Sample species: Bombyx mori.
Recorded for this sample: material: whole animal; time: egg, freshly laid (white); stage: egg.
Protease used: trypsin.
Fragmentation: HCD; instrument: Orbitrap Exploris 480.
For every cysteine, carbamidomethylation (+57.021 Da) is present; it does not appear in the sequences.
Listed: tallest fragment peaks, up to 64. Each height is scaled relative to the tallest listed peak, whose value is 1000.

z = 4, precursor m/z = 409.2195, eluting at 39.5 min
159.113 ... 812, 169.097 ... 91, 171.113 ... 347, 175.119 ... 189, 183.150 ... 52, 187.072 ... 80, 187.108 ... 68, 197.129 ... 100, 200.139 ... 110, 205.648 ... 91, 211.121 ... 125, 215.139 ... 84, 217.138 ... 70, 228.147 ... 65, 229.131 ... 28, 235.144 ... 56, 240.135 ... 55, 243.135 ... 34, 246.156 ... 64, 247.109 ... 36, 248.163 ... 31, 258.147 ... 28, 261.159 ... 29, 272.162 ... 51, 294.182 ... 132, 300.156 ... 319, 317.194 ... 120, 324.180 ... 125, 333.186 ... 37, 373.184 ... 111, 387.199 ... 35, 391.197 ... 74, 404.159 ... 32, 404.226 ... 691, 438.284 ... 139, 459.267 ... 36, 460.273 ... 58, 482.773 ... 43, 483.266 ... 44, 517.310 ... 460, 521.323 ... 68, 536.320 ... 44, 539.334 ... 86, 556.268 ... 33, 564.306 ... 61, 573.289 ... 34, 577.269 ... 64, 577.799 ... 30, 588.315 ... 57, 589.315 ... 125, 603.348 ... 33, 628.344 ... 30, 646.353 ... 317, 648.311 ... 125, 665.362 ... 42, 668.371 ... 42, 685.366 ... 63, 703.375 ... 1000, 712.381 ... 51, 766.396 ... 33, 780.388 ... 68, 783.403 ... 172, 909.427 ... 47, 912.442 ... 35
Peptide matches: {"SVARPITEDEKNFK": "very strong"}
Modified residues: none; Elemental formula: C71H116N20O24; Calculated mass: 1632.8471 Da; Precursor mass error: +1.1 ppm; Matched intensity: 23%; Cleavages seen: 7 of 13; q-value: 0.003; Taxon: Bombyx mori; Precursor neutral mass: 1632.849 Da; Order taken from the database: S1-V2, R4-T7, K11-N12, F13-K14
Ion assignments:
159.113 ... 812 "a2", 169.097 ... 91 "b2-H2O", 171.113 ... 347 "unassigned", 175.119 ... 189 "unassigned", 183.150 ... 52 "unassigned", 187.072 ... 80 "unassigned", 187.108 ... 68 "b2", 197.129 ... 100 "unassigned", 200.139 ... 110 "unassigned", 205.648 ... 91 "unassigned", 211.121 ... 125 "unassigned", 215.139 ... 84 "unassigned", 217.138 ... 70 "unassigned", 228.147 ... 65 "unassigned", 229.131 ... 28 "unassigned", 235.144 ... 56 "unassigned", 240.135 ... 55 "b3-H2O", 243.135 ... 34 "unassigned", 246.156 ... 64 "unassigned", 247.109 ... 36 "unassigned", 248.163 ... 31 "unassigned", 258.147 ... 28 "b3", 261.159 ... 29 "unassigned", 272.162 ... 51 "unassigned", 294.182 ... 132 "y2", 300.156 ... 319 "unassigned", 317.194 ... 120 "unassigned", 324.180 ... 125 "y5-H2O²⁺", 333.186 ... 37 "y5²⁺", 373.184 ... 111 "unassigned", 387.199 ... 35 "unassigned", 391.197 ... 74 "y3-NH3", 404.159 ... 32 "unassigned", 404.226 ... 691 "unassigned", 438.284 ... 139 "int. ARPI", 459.267 ... 36 "unassigned", 460.273 ... 58 "unassigned", 482.773 ... 43 "unassigned", 483.266 ... 44 "y12³⁺", 517.310 ... 460 "unassigned", 521.323 ... 68 "unassigned", 536.320 ... 44 "y4", 539.334 ... 86 "unassigned", 556.268 ... 33 "unassigned", 564.306 ... 61 "unassigned", 573.289 ... 34 "unassigned", 577.269 ... 64 "unassigned", 577.799 ... 30 "unassigned", 588.315 ... 57 "unassigned", 589.315 ... 125 "unassigned", 603.348 ... 33 "unassigned", 628.344 ... 30 "unassigned", 646.353 ... 317 "unassigned", 648.311 ... 125 "unassigned", 665.362 ... 42 "y5", 668.371 ... 42 "unassigned", 685.366 ... 63 "unassigned", 703.375 ... 1000 "unassigned", 712.381 ... 51 "unassigned", 766.396 ... 33 "unassigned", 780.388 ... 68 "y6", 783.403 ... 172 "unassigned", 909.427 ... 47 "y7", 912.442 ... 35 "unassigned"